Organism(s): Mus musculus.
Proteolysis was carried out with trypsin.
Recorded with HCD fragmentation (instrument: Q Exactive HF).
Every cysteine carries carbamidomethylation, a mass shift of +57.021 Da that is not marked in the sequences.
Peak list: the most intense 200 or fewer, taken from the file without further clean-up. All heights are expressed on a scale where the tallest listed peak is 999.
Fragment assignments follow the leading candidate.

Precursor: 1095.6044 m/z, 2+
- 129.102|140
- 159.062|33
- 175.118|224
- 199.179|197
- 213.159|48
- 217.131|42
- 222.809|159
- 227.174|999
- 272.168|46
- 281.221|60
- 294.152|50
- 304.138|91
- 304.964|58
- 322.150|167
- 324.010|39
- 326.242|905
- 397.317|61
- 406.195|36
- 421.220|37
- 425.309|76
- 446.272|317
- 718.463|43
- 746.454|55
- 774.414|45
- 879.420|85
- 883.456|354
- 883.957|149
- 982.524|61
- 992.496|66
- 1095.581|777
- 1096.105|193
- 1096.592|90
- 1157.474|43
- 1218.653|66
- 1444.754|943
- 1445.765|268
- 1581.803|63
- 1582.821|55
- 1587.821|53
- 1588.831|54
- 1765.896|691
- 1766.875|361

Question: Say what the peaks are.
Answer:
y1 +R 175.118
y4 +GTL 446.272
y9 879.420
y10 +L 992.496
y12 +LL 1218.653
y14 +PE 1444.754
y15 +H 1581.803
y17 +PS 1765.896
y17^2+ 883.456
y19^2+ +VV 982.524
b2 +IL 227.174
b3 +V 326.242
b4 +V 425.309
b7 +PSH 746.454
a2 199.179
a4 397.317
int. LV 213.159
int. PSH-H2O 304.138
int. PSH 322.150
int. VPSH 421.220
y17^2+ iso1 883.957
y14 iso1 1445.765

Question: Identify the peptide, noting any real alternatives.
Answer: ILVVPSHPELLLSSSGDGTLR, almost certain, 99%

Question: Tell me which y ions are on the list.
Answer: y1, y4, y9, y10, y12, y14, y15, y17 and y19.